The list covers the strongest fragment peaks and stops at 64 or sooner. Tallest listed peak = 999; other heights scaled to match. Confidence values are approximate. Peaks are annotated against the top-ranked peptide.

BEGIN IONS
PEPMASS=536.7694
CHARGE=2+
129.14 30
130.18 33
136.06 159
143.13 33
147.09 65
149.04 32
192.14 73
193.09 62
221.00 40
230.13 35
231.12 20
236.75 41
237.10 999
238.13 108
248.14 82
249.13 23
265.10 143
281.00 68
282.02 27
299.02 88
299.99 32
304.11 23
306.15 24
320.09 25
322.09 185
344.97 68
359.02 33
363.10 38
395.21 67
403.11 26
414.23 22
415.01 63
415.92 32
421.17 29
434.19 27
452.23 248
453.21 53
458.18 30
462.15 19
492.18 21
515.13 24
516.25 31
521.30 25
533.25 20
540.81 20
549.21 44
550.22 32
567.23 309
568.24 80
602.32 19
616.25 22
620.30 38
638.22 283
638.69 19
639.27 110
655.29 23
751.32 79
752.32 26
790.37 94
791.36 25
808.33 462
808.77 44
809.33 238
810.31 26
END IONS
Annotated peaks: 129.14 -> y1-H2O, 136.06 -> Imm-Y, 147.09 -> y1, 230.13 -> y2-H2O, 237.10 -> a2, 248.14 -> y2, 265.10 -> b2, 304.11 -> b3-H2O, 322.09 -> b3, 395.21 -> y3, 434.19 -> y4-H2O, 452.23 -> y4, 453.21 -> y4 M+1, 549.21 -> y5-H2O, 567.23 -> y5, 568.24 -> y5 M+1, 620.30 -> y6-H2O, 638.22 -> y6, 751.32 -> y7, 752.32 -> y7 M+1, 790.37 -> y8-H2O, 808.33 -> y8
Suggested sequence: TYGLAN(+0.98)GFTK [0.98]
Mods: deamidation on N6
Molecular formula: C49H73N11O16
Cleavages seen: 8 of 9
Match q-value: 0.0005
Protein match: DUF3747 domain-containing protein (Tery_2943, Q110G7)
Observed mass: 1071.524 Da
Order not fixed by the main ion series: T1-Y2

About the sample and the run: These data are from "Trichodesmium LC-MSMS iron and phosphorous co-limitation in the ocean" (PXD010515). Derived from Trichodesmium erythraeum IMS101. Recorded for this sample: strain: IMS101. The peptides result from digestion with trypsin. Data acquired on Orbitrap Fusion. The fragment scans are low resolution (about ±0.5 m/z).